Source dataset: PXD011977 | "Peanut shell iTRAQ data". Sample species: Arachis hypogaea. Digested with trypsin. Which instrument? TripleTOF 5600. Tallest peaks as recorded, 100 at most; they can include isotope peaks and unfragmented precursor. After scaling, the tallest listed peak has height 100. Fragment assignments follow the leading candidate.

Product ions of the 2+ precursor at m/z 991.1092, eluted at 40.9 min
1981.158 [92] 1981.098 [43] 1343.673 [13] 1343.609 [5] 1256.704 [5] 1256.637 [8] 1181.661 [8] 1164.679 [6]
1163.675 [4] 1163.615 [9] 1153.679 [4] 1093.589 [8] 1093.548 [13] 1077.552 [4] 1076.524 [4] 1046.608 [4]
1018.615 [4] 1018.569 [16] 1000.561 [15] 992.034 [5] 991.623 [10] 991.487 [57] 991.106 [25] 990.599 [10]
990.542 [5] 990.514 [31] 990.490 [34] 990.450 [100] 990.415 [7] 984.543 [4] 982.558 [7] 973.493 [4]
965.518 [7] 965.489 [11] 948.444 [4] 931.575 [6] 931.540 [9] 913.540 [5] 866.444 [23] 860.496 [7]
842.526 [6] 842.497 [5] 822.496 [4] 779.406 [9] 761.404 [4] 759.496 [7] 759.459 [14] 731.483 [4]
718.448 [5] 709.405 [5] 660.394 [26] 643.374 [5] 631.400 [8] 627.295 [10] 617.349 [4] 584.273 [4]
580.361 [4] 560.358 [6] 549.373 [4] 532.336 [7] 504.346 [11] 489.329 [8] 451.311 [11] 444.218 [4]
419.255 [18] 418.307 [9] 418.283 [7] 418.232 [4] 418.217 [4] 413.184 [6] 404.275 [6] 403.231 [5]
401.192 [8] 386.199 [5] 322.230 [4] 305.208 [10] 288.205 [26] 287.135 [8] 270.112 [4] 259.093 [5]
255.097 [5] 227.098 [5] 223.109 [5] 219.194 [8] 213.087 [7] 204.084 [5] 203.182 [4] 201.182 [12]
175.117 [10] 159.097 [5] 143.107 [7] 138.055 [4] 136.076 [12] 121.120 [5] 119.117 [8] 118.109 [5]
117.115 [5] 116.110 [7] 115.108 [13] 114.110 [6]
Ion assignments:
115.108	tag reporter
451.311	y1
119.117	tag reporter
631.400	b4
489.329	b2
116.110	tag reporter
1164.679	y7
114.110	tag reporter
718.448	b5
121.120	tag reporter
117.115	tag reporter
118.109	tag reporter
709.405	y3
1018.615	y6-H2O
1046.608	b8
580.361	y2
822.496	y4
Interpretation: (+304.21)-LAAASVQTLLEEK(+304.21) 90%
Calculated monoisotopic mass: 1980.1717 Da
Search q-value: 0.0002
Observed mass: 1980.204 Da